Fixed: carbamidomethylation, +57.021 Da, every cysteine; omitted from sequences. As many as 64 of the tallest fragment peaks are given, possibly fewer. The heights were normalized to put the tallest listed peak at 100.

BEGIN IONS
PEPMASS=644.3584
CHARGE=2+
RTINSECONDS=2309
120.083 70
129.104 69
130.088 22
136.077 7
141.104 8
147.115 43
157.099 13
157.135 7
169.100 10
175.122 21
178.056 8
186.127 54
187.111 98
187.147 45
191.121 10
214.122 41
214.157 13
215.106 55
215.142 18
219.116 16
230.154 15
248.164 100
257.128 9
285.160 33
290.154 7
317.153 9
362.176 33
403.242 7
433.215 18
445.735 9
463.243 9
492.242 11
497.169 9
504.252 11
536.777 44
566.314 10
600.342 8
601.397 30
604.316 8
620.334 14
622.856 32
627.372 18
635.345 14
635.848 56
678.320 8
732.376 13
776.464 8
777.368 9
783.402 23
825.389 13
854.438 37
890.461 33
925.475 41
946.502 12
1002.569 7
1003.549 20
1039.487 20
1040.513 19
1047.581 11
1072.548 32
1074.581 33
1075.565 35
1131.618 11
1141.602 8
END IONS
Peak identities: 147.115 = y1 | 248.164 = y2 | 1002.569 = y9 | 1131.618 = y10 | 566.314 = y10^2 | 157.099 = b1 | 1141.602 = b10 | 130.088 = y1-NH3 | 230.154 = y2-H2O | 129.104 = a1 | 635.848 = precursor-NH3^2
Sequence: (carb)-IEETRPLSATK (prob. 0.40); or something unlisted (prob. 0.60)
Neutral mass: 1286.702 Da

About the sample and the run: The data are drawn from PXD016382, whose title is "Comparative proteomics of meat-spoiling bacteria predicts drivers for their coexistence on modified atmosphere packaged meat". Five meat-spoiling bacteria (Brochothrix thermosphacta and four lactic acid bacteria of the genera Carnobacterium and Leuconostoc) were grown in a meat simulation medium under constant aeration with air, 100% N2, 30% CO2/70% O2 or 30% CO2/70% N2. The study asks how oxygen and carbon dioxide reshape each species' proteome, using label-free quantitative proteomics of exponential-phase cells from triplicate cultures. Protein digestion was performed with trypsin. Spectra were acquired by HCD fragmentation; the instrument was Q Exactive HF-X.